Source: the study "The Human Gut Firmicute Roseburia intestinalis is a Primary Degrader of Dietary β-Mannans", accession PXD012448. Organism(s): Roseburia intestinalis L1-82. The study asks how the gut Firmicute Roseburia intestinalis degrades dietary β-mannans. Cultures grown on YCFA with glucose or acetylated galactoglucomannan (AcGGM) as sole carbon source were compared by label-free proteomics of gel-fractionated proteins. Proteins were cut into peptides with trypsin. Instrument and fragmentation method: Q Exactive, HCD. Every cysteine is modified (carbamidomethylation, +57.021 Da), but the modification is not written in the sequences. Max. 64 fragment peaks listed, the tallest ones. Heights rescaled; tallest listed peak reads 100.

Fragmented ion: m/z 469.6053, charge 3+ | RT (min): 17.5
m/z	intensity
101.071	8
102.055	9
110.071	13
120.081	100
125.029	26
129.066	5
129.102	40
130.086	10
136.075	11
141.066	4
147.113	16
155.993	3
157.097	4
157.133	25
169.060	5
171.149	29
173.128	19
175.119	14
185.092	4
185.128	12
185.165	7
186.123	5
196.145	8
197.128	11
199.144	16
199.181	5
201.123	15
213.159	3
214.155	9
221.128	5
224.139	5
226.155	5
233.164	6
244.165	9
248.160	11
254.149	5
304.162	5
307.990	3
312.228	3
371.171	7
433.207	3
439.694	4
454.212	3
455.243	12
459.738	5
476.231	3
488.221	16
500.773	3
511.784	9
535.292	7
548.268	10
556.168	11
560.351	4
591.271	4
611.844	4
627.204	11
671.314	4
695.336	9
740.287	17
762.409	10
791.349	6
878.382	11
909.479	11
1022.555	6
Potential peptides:
* LATVIFSDEKKR (99%)
Modified residues: none
Monoisotopic mass: 1405.7929 Da
Precursor error: +0.8 ppm
Backbone bonds with an ion: 6 of 11
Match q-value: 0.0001
From protein: Dephospho-CoA kinase (coaE, C7GEY1)
Location: 106-117
Taxon: Roseburia intestinalis
Measured neutral mass: 1405.794 Da
Matched peaks: 175.119 -> y1, 560.351 -> y4, 762.409 -> y6, 909.479 -> y7, 455.243 -> y7 2+, 1022.555 -> y8, 511.784 -> y8 2+, 611.844 -> y10 2+, 185.128 -> b2, 157.133 -> a2, 102.055 -> imm E, 120.081 -> imm F
Further peaks fit a co-eluting peptide: EGTFPSAEHCFK/3 at m/z 470.54, with 147.113 -> y1, 454.212 -> y3, 591.271 -> y4, 791.349 -> y6, 878.382 -> y7